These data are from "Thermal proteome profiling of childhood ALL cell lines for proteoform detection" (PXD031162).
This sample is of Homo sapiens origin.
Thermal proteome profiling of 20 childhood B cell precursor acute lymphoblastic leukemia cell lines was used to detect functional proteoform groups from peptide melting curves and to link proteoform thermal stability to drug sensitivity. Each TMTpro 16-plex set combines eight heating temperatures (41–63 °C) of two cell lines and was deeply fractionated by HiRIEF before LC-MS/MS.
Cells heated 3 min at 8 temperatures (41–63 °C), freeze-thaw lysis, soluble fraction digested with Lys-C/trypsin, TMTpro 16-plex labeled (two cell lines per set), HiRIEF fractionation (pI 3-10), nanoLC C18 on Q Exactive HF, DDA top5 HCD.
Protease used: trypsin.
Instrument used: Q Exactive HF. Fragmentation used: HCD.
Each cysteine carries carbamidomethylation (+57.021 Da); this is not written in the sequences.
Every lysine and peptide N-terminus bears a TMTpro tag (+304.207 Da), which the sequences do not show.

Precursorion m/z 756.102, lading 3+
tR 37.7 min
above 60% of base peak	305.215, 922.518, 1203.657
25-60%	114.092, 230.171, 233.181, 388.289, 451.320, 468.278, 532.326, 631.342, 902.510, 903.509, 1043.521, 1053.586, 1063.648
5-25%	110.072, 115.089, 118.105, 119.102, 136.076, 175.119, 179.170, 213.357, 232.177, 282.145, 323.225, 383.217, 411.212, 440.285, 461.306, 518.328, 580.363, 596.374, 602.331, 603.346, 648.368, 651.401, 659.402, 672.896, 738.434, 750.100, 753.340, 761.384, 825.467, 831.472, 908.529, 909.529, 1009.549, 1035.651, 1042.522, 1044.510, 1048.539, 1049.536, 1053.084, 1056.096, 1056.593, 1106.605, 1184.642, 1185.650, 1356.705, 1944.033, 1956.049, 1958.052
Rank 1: YYKPPSPSSAEK
Posterior probability: 99%
PTMs: only the fixed ones | Theoretical neutral mass: 2265.2827 Da | Bond coverage: 11 of 11 | Neutral mass: 2265.284 Da
Assignments:
mz,ion
136.08,immonium Y
282.15,internal PPS
305.22,intact tag
440.29,a_1
451.32,y_1
468.28,b_1
532.33,b_3 2+
580.36,y_2
596.37,internal YK
602.33,y_9 2+
603.35,a_2
631.34,b_2
651.40,y_3
672.90,b_6 2+
738.43,y_4
750.10,p-H2O 3+
825.47,y_5
922.52,y_6
1009.55,y_7
1035.65,a_3
1063.65,b_3
1106.61,y_8
1185.65,y_9-H2O
1203.66,y_9